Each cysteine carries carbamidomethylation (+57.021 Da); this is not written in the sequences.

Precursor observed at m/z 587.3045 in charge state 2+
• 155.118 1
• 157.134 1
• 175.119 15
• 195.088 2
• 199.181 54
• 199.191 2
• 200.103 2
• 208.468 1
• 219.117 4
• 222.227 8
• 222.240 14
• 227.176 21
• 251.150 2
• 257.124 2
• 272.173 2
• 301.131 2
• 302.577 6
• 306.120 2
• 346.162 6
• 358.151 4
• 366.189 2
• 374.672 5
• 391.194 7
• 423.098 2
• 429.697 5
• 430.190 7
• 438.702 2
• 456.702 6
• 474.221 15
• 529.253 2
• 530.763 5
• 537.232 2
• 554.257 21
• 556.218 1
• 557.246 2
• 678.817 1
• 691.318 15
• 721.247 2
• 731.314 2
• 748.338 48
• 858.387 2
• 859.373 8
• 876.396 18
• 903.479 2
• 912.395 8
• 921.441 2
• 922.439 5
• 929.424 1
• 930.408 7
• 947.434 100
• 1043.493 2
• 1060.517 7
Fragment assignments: y1 175.119, int. GH 195.088, a2 199.181, int. AQ 200.103, b2 227.176, int. AQG 257.124, int. HY 301.131, y5^2 346.162, int. GHY 358.151, y6^2 374.672, y3 391.194, y7-18^2 429.697, y7-17^2 430.190, y7^2 438.702, y8^2 474.221, y9^2 530.763, y4-17 537.232, y4 554.257, y5 691.318, y6-17 731.314, y6 748.338, y7-18 858.387, y7-17 859.373, y7 876.396, y8-18 929.424, y8-17 930.408, y8 947.434, y9-17 1043.493, y9 1060.517
Putative peptide: IIAQGHYSER, probability 0.99
Chemical formula: C51H80N16O16; Matched intensity: 83%; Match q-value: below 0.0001; Taxon: Cajanus cajan; Measured neutral mass: 1172.594 Da

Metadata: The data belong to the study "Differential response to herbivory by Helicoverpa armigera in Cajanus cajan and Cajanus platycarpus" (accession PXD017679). Sample species: Cajanus cajan. Conditions of this sample: material: leaf. The digestion used trypsin. The instrument used was Q Exactive HF.